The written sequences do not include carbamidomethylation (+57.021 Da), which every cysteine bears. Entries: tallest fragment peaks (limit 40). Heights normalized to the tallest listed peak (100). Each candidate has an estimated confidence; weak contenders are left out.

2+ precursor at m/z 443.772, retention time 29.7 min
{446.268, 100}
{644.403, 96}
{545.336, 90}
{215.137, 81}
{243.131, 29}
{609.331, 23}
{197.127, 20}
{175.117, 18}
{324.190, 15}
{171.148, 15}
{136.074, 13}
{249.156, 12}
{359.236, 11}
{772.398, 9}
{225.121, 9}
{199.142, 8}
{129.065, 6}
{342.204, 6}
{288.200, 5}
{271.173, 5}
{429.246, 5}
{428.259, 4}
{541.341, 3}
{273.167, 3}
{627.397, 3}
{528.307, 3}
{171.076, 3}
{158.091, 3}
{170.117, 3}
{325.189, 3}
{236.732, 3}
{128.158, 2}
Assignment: EIVVSALR, confident, 99%
Formula: C39H71N11O12 | Calculated mass: 885.5284 Da | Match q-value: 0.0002 | Precursor neutral mass: 885.529 Da | Stretches of unproven order: E1-I2
Annotated peaks:
158.09	y_1-NH3
171.15	VV-CO internal
175.12	y_1
199.14	VV internal
215.14	a_2
225.12	b_2-H2O
243.13	b_2
271.17	y_2-NH3
273.17	y_5(2+)
288.20	y_2
324.19	b_3-H2O
359.24	y_3
428.26	y_4-H2O
429.25	y_4-NH3
446.27	y_4
545.34	y_5
644.40	y_6

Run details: Digestion: trypsin. These are HCD spectra acquired on Orbitrap Exploris 480.